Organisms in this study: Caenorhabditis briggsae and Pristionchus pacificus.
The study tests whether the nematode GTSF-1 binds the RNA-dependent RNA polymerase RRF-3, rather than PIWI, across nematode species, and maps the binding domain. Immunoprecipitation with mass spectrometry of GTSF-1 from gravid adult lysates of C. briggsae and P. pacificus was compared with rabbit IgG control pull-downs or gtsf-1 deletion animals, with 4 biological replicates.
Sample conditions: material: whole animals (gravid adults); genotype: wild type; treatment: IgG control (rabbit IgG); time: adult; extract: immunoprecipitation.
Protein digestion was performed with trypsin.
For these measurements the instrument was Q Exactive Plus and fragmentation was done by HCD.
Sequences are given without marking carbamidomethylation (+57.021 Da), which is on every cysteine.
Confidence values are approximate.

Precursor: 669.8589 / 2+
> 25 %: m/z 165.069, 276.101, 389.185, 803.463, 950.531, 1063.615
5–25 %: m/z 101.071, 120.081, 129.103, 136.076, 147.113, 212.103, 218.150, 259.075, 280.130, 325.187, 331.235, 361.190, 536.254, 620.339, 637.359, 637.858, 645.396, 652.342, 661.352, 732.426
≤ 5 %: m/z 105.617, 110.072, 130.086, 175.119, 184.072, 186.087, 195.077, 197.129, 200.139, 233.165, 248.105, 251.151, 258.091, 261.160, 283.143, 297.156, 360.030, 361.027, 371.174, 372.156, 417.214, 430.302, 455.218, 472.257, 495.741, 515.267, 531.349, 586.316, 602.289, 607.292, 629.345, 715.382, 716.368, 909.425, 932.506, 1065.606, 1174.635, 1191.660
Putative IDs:
  M[+15.9949]QIFASNTVIAK (prob. 0.99)
Mods: oxidation on M1; Calculated monoisotopic mass: 1337.7013 Da; Explained intensity: 76%; Backbone bonds with an ion: 10 of 11; Protein match: Large ribosomal subunit protein eL20 (WBGene00280219, A0A2A6CM02); Protein's organism: Pristionchus pacificus; Residues whose order the peaks leave open: M1-Q2
Fragment ions: 101.071 (immonium Q) | 120.081 (immonium F) | 129.103 (y1-H2O) | 130.086 (y1-NH3) | 147.113 (y1) | 200.139 (y2-H2O) | 212.103 (b2-CH4SO) | 218.150 (y2) | 233.165 (IF-CO internal) | 248.105 (a2) | 258.091 (b2-H2O) | 259.075 (b2-NH3) | 261.160 (IF internal) | 276.101 (b2) | 325.187 (b3-CH4SO) | 331.235 (y3) | 361.190 (a3) | 371.174 (b3-H2O) | 372.156 (b3-NH3) | 389.185 (b3) | 430.302 (y4) | 472.257 (b4-CH4SO) | 531.349 (y5) | 536.254 (b4) | 607.292 (b5) | 637.858 (prec-CH4SO^2) | 645.396 (y6) | 661.352 (prec-NH3^2) | 732.426 (y7) | 803.463 (y8) | 950.531 (y9) | 1063.615 (y10)